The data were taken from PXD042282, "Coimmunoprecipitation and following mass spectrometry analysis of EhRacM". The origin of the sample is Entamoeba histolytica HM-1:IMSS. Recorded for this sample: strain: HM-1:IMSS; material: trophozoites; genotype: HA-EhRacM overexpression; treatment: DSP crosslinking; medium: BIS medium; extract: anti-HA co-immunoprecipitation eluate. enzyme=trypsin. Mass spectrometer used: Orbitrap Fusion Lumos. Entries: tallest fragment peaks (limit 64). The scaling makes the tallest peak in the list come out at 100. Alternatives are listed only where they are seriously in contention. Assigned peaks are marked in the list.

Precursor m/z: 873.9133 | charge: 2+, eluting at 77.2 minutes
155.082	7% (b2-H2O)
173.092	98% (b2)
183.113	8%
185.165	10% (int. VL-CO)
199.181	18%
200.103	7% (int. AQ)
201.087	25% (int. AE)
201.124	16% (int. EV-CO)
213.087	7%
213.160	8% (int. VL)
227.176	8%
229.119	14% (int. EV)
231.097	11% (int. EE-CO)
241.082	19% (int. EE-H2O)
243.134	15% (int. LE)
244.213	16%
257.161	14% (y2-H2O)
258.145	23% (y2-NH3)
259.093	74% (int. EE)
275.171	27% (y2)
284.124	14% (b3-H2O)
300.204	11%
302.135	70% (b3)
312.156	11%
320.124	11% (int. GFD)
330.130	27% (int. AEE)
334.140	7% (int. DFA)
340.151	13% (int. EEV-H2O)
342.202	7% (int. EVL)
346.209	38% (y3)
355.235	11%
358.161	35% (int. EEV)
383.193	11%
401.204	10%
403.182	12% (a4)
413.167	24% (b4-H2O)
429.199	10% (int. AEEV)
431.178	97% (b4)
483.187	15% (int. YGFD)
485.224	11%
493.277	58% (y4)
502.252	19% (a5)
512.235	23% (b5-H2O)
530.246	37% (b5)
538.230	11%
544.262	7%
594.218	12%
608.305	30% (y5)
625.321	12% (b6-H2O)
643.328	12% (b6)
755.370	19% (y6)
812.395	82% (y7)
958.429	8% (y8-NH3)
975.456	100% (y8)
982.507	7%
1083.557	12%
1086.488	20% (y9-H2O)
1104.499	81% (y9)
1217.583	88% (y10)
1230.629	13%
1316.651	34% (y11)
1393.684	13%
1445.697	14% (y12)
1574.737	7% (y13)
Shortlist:
1. TAEEVLEYGFDFAQK | 99%
Modifications: none | Formula: C80H115N17O27 | Calculated monoisotopic mass: 1745.8148 Da | Intensity explained: 88% | Bonds covered: 12 of 14 | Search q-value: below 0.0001 | Measured neutral mass: 1745.812 Da